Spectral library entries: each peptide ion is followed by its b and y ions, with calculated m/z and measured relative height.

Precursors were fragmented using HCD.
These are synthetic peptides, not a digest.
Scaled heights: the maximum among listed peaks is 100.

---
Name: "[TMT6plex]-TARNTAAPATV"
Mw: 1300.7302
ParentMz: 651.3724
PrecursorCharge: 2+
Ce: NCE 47
productMz: [118.086, 219.134, 290.171, 331.218, 387.224, 402.255, 422.746, 458.261, 486.267, 506.790, 542.309, 558.356, 592.833, 672.399, 744.389, 773.447, 844.484, 900.490, 915.521, 971.527, 1012.574, 1083.611]
rel: [23, 93, 6, 35, 91, 30, 87, 100, 4, 65, 32, 17, 3, 9, 3, 27, 54, 7, 50, 5, 7, 5]
assignment: ["y1", "y2", "y3", "b1", "y4", "b2", "b6 2+", "y5", "y10 2+", "b8 2+", "b9 2+", "b3", "b10 2+", "b4", "y8", "b5", "b6", "y9", "b7", "y10", "b8", "b9"]

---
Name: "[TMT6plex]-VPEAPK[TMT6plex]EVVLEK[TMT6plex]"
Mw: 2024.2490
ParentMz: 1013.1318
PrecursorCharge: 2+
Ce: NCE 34
productMz: [329.239, 376.276, 426.291, 505.318, 555.334, 618.402, 626.371, 654.900, 700.450, 704.434, 717.471, 735.968, 760.976, 816.539, 825.498, 849.016, 945.582, 1080.682, 1209.724, 1308.793, 1399.892, 1407.861, 1470.930, 1599.972, 1697.025]
rel: [54, 12, 1, 6, 11, 6, 10, 2, 15, 3, 4, 14, 3, 3, 5, 100, 2, 1, 2, 1, 6, 1, 3, 1, 10]
assignment: ["b1", "y1", "b2", "y2", "b3", "y3", "b4", "b8 2+", "y8 2+", "b9 2+", "y4", "y9 2+", "b10 2+", "y5", "b11 2+", "y11 2+", "y6", "b6", "b7", "b8", "y8", "b9", "y9", "y10", "y11"]

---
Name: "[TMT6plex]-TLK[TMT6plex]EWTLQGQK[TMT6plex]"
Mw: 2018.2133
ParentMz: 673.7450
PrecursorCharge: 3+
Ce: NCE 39
productMz: [331.218, 376.276, 401.284, 444.302, 465.805, 504.334, 558.845, 561.356, 609.368, 665.910, 689.414, 729.940, 801.560, 802.498, 903.546, 930.602, 1089.625, 1116.682, 1217.729, 1218.668]
rel: [61, 84, 23, 36, 90, 19, 36, 100, 38, 13, 43, 9, 13, 29, 22, 29, 17, 13, 9, 10]
assignment: ["b1", "y1", "b3 2+", "b2", "b4 2+", "y2", "b5 2+", "y3", "b6 2+", "b7 2+", "y4", "b8 2+", "b3", "y5", "y6", "b4", "y7", "b5", "b6", "y8"]